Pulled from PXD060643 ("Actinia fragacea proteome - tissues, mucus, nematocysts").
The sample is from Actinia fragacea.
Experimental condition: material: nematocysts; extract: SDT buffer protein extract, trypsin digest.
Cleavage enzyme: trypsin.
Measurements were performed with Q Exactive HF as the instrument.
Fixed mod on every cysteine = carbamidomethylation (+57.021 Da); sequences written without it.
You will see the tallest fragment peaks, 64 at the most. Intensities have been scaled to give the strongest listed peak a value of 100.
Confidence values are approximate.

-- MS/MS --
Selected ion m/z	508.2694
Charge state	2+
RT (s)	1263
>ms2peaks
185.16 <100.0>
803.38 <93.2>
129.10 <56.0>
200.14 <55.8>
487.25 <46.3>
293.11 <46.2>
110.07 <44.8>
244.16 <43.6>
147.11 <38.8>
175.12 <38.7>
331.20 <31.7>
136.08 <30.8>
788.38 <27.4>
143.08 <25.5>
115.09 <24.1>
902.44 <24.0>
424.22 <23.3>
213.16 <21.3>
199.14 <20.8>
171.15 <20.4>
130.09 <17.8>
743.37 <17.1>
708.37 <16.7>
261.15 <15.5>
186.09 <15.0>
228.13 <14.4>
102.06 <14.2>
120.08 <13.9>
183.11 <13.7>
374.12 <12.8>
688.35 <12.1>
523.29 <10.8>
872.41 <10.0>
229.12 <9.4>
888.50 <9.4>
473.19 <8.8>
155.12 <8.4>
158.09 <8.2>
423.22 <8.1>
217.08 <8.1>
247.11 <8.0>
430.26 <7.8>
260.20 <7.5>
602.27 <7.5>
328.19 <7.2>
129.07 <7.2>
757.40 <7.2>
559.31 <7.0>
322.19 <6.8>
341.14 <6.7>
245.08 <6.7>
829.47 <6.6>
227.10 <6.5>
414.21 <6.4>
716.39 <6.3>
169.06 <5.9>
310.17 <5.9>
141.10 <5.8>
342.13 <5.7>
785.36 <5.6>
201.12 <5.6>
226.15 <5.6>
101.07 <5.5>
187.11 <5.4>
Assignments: 147.11 y1, 244.16 y2, 331.20 y3, 430.26 y4, 559.31 y5, 688.35 y6, 803.38 y7, 902.44 y8, 213.16 b2, 328.19 b3, 129.10 y1-H2O, 130.09 y1-NH3, 226.15 y2-H2O, 785.36 y7-H2O, 310.17 b3-H2O, 185.16 a2, 374.12 internal DEE, 473.19 internal VDEE, 102.06 imm(E)
Candidate peptides: {"LVDEEVSPK": "confident, 99%"}
Modifications: none | Theoretical neutral mass: 1014.5233 Da | Cleavages seen: 8 of 8 | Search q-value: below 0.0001 | Precursor neutral mass: 1014.524 Da | Residues the ladder does not order: none
Further peaks fit a co-eluting peptide: AAEGYVGGYK, 2+, precursor 507.75. Ions: 143.08 b2, 424.22 y4, 523.29 y5, 743.37 y7, 872.41 y8